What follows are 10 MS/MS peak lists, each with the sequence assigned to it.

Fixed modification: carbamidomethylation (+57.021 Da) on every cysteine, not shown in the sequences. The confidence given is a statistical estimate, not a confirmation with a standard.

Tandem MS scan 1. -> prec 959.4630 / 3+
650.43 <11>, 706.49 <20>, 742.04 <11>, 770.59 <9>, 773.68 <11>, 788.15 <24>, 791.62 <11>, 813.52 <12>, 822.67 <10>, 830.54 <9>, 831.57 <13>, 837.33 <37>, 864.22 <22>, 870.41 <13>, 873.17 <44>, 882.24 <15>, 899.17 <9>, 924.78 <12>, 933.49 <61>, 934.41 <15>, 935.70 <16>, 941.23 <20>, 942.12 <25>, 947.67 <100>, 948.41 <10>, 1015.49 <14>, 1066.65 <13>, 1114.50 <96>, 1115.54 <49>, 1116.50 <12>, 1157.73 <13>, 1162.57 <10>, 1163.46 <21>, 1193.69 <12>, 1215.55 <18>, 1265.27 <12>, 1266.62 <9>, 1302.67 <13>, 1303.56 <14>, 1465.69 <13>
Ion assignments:
| m/z | ion |
|---|---|
| 650.43 | y7 |
| 813.52 | y8 |
| 870.41 | y9 |
| 1114.50 | y11 |
| 1215.55 | y12 |
| 1302.67 | y13 |
| 1465.69 | y14 |
| 706.49 | b13 2+ |
| 788.15 | b14 2+ |
| 831.57 | b15 2+ |
| 882.24 | b16 2+ |
| 1157.73 | b21 2+ |
| 1265.27 | b24 2+ |
| 830.54 | y16-H2O 2+ |
| 873.17 | b16-H2O 2+ |
| 1115.54 | y11 isotope |
Potential peptides:
1. AHSTPYLENSVIVYSTPFGYSAGSSNK, probable
Elemental formula: C129H190N32O43
Calculated monoisotopic mass: 2875.3665 Da
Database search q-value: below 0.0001
Neutral mass: 2875.367 Da

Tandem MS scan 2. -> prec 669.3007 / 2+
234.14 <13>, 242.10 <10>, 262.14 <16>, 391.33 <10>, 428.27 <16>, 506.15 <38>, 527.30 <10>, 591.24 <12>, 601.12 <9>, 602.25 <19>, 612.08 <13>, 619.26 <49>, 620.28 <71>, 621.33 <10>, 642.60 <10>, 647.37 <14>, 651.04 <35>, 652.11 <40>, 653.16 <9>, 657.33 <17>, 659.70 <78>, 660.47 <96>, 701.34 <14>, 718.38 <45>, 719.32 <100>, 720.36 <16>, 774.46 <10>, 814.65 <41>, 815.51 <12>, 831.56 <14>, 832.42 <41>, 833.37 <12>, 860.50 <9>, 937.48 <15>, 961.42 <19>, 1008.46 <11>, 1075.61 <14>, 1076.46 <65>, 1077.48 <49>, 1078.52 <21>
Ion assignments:
| m/z | ion |
|---|---|
| 391.33 | y3 |
| 620.28 | y5 |
| 719.32 | y6 |
| 832.42 | y7 |
| 961.42 | y8 |
| 1076.46 | y9 |
| 262.14 | b2 |
| 619.26 | b5 |
| 718.38 | b6 |
| 234.14 | a2 |
| 591.24 | a5 |
| 506.15 | b4 or y4 |
| 602.25 | b5-NH3 or y5-H2O |
| 701.34 | b6-NH3 or y6-H2O |
| 660.47 | parent-H2O 2+ |
| 621.33 | y5 isotope |
| 720.36 | y6 isotope |
| 833.37 | y7 isotope |
| 1077.48 | y9 isotope |
Potential peptides:
1. NFDEIVNDSER, confident
Elemental formula: C55H84N16O23
Calculated monoisotopic mass: 1336.5895 Da
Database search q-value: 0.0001
Neutral mass: 1336.587 Da

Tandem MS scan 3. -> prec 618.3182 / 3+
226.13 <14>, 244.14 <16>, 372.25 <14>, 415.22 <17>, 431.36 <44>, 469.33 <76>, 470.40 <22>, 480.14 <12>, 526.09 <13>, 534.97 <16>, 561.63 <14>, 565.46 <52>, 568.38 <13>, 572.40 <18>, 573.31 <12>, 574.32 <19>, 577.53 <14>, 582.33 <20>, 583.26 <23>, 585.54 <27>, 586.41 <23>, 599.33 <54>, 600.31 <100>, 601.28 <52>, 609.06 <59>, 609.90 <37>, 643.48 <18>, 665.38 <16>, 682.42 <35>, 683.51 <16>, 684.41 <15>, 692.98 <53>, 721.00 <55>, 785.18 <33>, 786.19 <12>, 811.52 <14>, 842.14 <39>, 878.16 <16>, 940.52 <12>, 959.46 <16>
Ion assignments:
| m/z | ion |
|---|---|
| 244.14 | y2 |
| 372.25 | y3 |
| 469.33 | y4 |
| 568.38 | y5 |
| 682.42 | y6 |
| 811.52 | y7 |
| 940.52 | y8 |
| 534.97 | y9 2+ |
| 721.00 | y13 2+ |
| 785.18 | y14 2+ |
| 842.14 | y15 2+ |
| 561.63 | y15 3+ |
| 643.48 | b12 2+ |
| 692.98 | b13 2+ |
| 226.13 | y2-H2O |
| 665.38 | y6-NH3 |
| 582.33 | b6-NH3 |
| 599.33 | b6 or y10 2+ |
| 470.40 | y4 isotope |
| 683.51 | y6 isotope |
Potential peptides:
1. VANKGEGEQEENVPKPK, confident
Elemental formula: C78H129N23O29
Calculated monoisotopic mass: 1851.9327 Da
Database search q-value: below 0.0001
Neutral mass: 1851.933 Da

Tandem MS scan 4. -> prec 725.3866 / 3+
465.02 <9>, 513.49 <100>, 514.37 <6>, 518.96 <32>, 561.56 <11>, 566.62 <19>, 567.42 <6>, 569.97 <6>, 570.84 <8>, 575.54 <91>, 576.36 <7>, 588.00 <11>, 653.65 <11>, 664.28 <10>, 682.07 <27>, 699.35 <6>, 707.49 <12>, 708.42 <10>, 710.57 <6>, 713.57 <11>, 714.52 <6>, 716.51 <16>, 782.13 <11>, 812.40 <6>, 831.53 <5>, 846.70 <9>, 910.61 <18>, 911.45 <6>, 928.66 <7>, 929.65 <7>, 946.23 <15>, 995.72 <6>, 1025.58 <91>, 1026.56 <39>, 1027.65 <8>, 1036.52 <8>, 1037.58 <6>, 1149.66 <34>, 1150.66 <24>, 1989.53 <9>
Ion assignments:
| m/z | ion |
|---|---|
| 831.53 | y8 |
| 928.66 | y9 |
| 1025.58 | y10 |
| 513.49 | y10 2+ |
| 569.97 | y11 2+ |
| 1036.52 | b9 |
| 518.96 | b9 2+ |
| 1149.66 | b10 |
| 575.54 | b10 2+ |
| 716.51 | y7-H2O |
| 910.61 | y9-H2O |
| 653.65 | y13-H2O 2+ |
| 846.70 | b16-H2O 2+ |
| 465.02 | y9 2+ or y4 |
| 1026.56 | y10 isotope |
| 1037.58 | b9 isotope |
| 1150.66 | b10 isotope |
Potential peptides:
1. SRPYLFSNALPPPVVACASK, probable
Elemental formula: C99H156N26O27S
Calculated monoisotopic mass: 2173.1354 Da
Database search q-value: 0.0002
Neutral mass: 2173.138 Da

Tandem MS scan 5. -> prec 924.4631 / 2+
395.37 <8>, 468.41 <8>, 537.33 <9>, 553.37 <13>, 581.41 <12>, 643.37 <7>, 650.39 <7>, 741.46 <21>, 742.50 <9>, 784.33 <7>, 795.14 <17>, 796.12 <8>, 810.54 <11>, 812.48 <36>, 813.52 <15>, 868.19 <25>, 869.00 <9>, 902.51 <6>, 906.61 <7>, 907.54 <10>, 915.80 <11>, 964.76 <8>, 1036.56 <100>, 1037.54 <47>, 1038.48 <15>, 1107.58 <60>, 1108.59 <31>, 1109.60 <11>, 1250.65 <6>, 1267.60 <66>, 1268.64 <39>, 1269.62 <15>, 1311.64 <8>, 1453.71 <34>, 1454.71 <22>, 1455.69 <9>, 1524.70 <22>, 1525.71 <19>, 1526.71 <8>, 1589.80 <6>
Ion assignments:
| m/z | ion |
|---|---|
| 537.33 | y4 |
| 650.39 | y5 |
| 810.54 | y6 |
| 1036.56 | y8 |
| 1107.58 | y9 |
| 1267.60 | y10 |
| 1453.71 | y11 |
| 1524.70 | y12 |
| 868.19 | y14 2+ |
| 395.37 | b4 |
| 581.41 | b5 |
| 741.46 | b6 |
| 812.48 | b7 |
| 1311.64 | b11 |
| 1250.65 | y10-NH3 |
| 553.37 | a5 |
| 784.33 | a7 |
| 915.80 | parent-H2O 2+ |
| 742.50 | b6 isotope |
| 813.52 | b7 isotope |
| 1037.54 | y8 isotope |
| 1108.59 | y9 isotope |
| 1268.64 | y10 isotope |
| 1454.71 | y11 isotope |
| 1525.71 | y12 isotope |
Potential peptides:
1. LPIAWCAPECINYLK, confident
Elemental formula: C85H130N20O22S2
Calculated monoisotopic mass: 1846.9110 Da
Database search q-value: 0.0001
Neutral mass: 1846.912 Da

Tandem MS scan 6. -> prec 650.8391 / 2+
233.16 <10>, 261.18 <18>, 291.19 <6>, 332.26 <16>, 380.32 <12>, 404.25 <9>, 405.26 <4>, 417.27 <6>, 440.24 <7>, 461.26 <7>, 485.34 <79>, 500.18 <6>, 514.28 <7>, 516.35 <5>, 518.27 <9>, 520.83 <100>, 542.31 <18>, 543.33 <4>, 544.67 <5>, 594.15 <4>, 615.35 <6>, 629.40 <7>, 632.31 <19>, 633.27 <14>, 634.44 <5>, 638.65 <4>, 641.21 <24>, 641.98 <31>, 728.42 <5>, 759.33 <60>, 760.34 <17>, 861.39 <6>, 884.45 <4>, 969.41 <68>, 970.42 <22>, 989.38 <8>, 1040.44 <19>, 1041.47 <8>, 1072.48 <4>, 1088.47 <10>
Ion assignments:
| m/z | ion |
|---|---|
| 759.33 | y7 |
| 380.32 | y7 2+ |
| 969.41 | y9 |
| 485.34 | y9 2+ |
| 520.83 | y10 2+ |
| 261.18 | b2 |
| 332.26 | b3 |
| 542.31 | b5 |
| 233.16 | a2 |
| 514.28 | a5 |
| 1040.44 | y10 or b10-NH3 |
| 641.98 | parent-H2O 2+ |
| 543.33 | b5 isotope |
| 760.34 | y7 isotope |
| 970.42 | y9 isotope |
Potential peptides:
1. IFAPLPCSGNPK, probable
Elemental formula: C59H93N15O16S
Calculated monoisotopic mass: 1299.6645 Da
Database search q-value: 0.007
Neutral mass: 1299.664 Da

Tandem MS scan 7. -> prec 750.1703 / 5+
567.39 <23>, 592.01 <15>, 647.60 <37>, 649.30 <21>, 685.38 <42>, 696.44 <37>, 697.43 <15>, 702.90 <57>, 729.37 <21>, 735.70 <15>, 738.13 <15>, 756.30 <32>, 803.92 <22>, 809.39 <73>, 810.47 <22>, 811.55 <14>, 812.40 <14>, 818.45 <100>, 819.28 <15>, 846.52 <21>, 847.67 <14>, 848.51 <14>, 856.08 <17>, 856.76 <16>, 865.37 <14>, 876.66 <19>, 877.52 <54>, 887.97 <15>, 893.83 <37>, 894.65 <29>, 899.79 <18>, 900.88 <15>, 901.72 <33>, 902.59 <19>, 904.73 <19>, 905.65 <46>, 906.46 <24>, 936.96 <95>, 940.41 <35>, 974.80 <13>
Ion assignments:
| m/z | ion |
|---|---|
| 567.39 | y5 |
| 696.44 | y6 |
| 809.39 | y7 |
| 940.41 | y8 |
| 592.01 | y10 2+ |
| 904.73 | y15 2+ |
| 803.92 | b14 2+ |
| 647.60 | b17 3+ |
| 685.38 | b18 3+ |
| 756.30 | b20 3+ |
| 818.45 | b21 3+ |
| 697.43 | y6 isotope |
| 810.47 | y7 isotope |
Potential peptides:
1. KLEANYDREEEAGTPVHIVNWLNQMLEGEHPK, probable
Elemental formula: C164H252N46O53S
Calculated monoisotopic mass: 3745.8159 Da
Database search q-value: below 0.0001
Organism: Magallana gigas
Neutral mass: 3745.815 Da

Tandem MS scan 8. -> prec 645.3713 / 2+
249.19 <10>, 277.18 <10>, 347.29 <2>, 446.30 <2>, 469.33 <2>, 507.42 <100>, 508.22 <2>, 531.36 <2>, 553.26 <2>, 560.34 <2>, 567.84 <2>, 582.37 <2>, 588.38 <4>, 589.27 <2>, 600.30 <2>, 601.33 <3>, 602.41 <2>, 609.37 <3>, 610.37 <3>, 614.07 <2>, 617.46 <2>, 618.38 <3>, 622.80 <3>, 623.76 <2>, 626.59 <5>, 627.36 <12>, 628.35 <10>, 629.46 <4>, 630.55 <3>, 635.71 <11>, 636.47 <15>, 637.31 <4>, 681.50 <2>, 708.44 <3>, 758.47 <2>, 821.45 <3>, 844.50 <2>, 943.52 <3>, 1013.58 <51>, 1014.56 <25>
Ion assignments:
| m/z | ion |
|---|---|
| 347.29 | y3 |
| 1013.58 | y9 |
| 507.42 | y9 2+ |
| 277.18 | b2 |
| 588.38 | b5 |
| 943.52 | b8 |
| 249.19 | a2 |
| 636.47 | parent-H2O 2+ |
| 1014.56 | y9 isotope |
Potential peptides:
1. LYPDVELLSLK, probable
Elemental formula: C61H100N12O18
Calculated monoisotopic mass: 1288.7279 Da
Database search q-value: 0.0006
Organism: Magallana gigas
Neutral mass: 1288.728 Da

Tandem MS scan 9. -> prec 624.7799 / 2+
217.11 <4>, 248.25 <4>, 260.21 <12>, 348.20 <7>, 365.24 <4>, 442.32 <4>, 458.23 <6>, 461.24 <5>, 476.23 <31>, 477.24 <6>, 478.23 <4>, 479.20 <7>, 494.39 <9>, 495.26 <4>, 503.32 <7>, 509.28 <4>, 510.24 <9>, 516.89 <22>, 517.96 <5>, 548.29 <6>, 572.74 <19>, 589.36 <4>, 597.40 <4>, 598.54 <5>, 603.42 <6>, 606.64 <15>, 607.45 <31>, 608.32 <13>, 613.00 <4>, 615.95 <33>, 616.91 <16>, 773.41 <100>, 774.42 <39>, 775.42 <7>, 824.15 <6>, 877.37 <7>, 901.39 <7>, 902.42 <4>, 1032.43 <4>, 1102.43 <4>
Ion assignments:
| m/z | ion |
|---|---|
| 461.24 | y4 |
| 548.29 | y5 |
| 773.41 | y7 |
| 901.39 | y8 |
| 1032.43 | y9 |
| 516.89 | y9 2+ |
| 217.11 | b2 |
| 348.20 | b3 |
| 476.23 | b4 |
| 1102.43 | b10 |
| 458.23 | b4-H2O |
| 615.95 | parent-H2O 2+ |
| 477.24 | b4 isotope |
| 774.42 | y7 isotope |
| 902.42 | y8 isotope |
Potential peptides:
1. TDMQPQSDAQK, confident
Elemental formula: C49H81N15O21S
Calculated monoisotopic mass: 1247.5452 Da
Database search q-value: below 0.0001
Neutral mass: 1247.545 Da

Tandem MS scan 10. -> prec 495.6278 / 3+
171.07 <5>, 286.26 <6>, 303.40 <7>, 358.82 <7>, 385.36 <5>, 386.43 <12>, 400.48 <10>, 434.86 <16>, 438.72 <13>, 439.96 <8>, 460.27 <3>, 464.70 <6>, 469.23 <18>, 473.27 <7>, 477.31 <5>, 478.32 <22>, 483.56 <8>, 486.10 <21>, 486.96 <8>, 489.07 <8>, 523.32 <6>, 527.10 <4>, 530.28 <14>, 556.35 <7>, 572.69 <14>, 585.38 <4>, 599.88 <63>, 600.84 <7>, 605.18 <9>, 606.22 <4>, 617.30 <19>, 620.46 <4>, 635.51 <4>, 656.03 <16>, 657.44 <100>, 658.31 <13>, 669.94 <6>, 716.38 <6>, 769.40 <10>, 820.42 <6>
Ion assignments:
| m/z | ion |
|---|---|
| 473.27 | y5 |
| 530.28 | y6 |
| 617.30 | y7 |
| 716.38 | y8 |
| 358.82 | y8 2+ |
| 486.10 | b4 |
| 769.40 | b7 |
| 385.36 | b7 2+ |
| 434.86 | b8 2+ |
| 478.32 | b9 2+ |
| 556.35 | b11 2+ |
| 620.46 | b13 2+ |
| 469.23 | b4-NH3 or b9-H2O 2+ |
| 486.96 | b4 isotope |
Potential peptides:
1. KIEDVALVSGVGAVK, confident
Elemental formula: C66H117N17O21
Calculated monoisotopic mass: 1483.8610 Da
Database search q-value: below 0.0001
Organism: Magallana gigas
Neutral mass: 1483.862 Da

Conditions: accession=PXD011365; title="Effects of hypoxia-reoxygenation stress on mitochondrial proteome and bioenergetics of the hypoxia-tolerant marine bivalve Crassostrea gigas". Sample from Magallana gigas. The protease used was trypsin. Expect fragment mass errors of up to 0.5 m/z.